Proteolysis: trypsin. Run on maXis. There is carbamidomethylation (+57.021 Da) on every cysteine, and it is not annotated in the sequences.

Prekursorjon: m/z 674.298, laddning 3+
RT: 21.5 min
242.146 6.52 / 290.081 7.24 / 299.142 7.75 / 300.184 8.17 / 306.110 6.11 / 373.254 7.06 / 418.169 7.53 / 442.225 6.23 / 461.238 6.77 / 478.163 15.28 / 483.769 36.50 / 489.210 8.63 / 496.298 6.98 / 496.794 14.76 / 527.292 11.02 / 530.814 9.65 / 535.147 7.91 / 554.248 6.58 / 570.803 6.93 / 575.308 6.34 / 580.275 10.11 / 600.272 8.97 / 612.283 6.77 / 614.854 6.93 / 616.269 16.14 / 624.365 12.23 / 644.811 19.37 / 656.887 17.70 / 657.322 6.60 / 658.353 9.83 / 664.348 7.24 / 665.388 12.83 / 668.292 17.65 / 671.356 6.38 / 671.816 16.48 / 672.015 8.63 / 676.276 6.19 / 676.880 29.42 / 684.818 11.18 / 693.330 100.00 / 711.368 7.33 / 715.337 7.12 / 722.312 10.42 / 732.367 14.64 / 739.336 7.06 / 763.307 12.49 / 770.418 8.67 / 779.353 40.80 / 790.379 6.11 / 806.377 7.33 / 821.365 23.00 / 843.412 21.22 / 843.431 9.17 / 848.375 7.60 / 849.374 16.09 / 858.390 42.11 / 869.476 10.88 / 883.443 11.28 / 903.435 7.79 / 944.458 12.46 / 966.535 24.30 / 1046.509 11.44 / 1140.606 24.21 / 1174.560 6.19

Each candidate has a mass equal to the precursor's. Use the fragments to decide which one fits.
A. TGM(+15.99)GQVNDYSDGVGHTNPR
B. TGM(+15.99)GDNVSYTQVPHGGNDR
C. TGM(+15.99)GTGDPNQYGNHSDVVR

Option: C; peptide: TGM(+15.99)GTGDPNQYGNHSDVVR. Ion types: b and y; matched: 2 for A, 4 for B and 11 for C.

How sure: 99%
Assigned peaks: y(3) 373.254 | y(5) 575.308 | y(8) 883.443 | y(8)++ 442.225 | y(9) 1046.509 | y(10) 1174.560 | y(11)++ 644.811 | y(12)++ 693.330 | y(14)++ 779.353 | y(16)++ 858.390 | b(3) 306.110 | y(12)-NH3++ 684.818 | y(15)-NH3++ 821.365 | y(16)-H2O++ 849.374 | precursor-H2O+++ 668.292